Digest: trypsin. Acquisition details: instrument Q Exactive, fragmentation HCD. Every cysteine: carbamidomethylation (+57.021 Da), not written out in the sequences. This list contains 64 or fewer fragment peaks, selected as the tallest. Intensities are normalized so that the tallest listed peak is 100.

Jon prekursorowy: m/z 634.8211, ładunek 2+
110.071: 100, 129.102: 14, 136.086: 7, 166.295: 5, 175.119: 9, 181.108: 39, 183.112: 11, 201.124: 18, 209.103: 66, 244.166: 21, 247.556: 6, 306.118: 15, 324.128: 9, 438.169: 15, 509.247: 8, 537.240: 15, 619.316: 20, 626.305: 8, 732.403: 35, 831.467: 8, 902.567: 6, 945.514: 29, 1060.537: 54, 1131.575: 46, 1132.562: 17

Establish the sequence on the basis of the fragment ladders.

Precursor record: m/z 634.8211 | charge 2+ | neutral mass 1267.628 Da.

y ladder, starting at 19.018 for water plus a proton, read from the C-terminus:
y1 175.119: +156.101 = R
y ion 619.316: +444.197 = an unread stretch
y ion 732.403: +113.087 = L/I
y ion 831.467: +99.064 = V
y ion 945.514: +114.047 = N
y ion 1060.537: +115.023 = D
y ion 1131.575: +71.038 = A
From the final y ion to the whole peptide (MH+): 137.06 = H

Beginning at a proton (1.007), read the b ions from the N-terminus:
b2 209.103: +208.096 = tentatively A + H, order unknown
b3 324.128: +115.025 = D
b4 438.169: +114.041 = N
b5 537.240: +99.071 = V

What the steps support is HADNVL(444.197 Da)R; they leave the rest open. L = Leu or Ile.

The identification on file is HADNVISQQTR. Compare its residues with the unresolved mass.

444.197 = SQQT (calculated 444.197)
Whole peptide: calculated 1267.627 Da, measured 1267.628.

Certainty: very high, 99%
Annotation: 110.071 imm. H; 209.103 b2; 1060.537 y9; 1131.575 y10; 181.108 a2; 732.403 y6; 945.514 y8; 619.316 y5; 201.124 internal IS; 306.118 b3-H2O; 537.240 b5; 438.169 b4; 183.112 internal IS-H2O; 175.119 y1; 324.128 b3; 831.467 y7; 509.247 a5; 626.305 precursor-NH3 2+